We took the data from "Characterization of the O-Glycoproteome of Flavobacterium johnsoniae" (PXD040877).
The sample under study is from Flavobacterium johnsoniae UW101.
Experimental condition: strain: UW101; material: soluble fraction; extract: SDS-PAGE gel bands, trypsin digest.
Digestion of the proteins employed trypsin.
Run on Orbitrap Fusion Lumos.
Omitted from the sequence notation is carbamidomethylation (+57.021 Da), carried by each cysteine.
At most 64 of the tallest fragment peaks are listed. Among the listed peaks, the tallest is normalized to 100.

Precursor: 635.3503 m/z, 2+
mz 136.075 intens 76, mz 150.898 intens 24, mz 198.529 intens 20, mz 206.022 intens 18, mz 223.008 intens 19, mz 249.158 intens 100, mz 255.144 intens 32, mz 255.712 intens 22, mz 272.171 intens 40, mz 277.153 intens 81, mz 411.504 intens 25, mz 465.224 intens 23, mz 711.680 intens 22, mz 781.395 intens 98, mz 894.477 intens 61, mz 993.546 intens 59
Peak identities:
136.075 → immonium Y
249.158 → a2
255.144 → y2-NH3
272.171 → y2
277.153 → b2
781.395 → y6
894.477 → y7
993.546 → y8
Best hit: LYVIAQFYPR
Match probability: 90%
Next best: none
PTMs: none
Elemental formula: C63H92N14O14
Precursor mass error: -4.5 ppm
Bonds covered: 4 of 9
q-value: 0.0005
Source protein: Aminopeptidase N-like protein (Fjoh_1773, A5FJ10)
Protein's organism: Flavobacterium johnsoniae
Stretches of unproven order: L1-Y2, A5-Y8, P9-R10